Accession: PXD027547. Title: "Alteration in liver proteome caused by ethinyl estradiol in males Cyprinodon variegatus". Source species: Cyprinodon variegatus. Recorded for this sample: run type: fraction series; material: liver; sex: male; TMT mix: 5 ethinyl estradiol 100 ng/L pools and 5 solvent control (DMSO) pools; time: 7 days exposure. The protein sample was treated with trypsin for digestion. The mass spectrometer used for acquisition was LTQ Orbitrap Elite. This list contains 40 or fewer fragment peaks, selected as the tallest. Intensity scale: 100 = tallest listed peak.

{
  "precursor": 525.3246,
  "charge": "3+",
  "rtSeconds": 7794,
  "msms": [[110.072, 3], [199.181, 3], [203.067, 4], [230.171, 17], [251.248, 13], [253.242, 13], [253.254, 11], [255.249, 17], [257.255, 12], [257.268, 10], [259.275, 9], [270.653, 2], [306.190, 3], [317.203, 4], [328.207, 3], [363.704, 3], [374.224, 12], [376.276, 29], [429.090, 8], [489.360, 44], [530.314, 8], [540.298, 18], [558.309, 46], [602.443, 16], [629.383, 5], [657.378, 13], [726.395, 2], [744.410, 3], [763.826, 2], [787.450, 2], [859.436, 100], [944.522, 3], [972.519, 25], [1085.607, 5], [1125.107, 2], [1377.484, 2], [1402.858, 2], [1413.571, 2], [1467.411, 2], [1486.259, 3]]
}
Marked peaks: 376.276: y1, 489.360: y2, 602.443: y3, 629.383: y10++, 317.203: b1, 374.224: b2, 558.309: b4, 657.378: b5, 744.410: b6, 859.436: b7, 972.519: b8, 1085.607: b9, 540.298: b4-H2O, 726.395: b6-H2O, 530.314: a4, 944.522: a8, 203.067: int. SD, 230.171: intact tag
Matches: {"(tmt)-SGPSVSDLILK(tmt)": "high"}
Molecular formula: C65[13C]8H126N14[15N]2O21; Theoretical neutral mass: 1572.9493 Da; Explained intensity: 74%; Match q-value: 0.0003; Neutral mass: 1572.952 Da; Residues the ladder does not order: P3-S4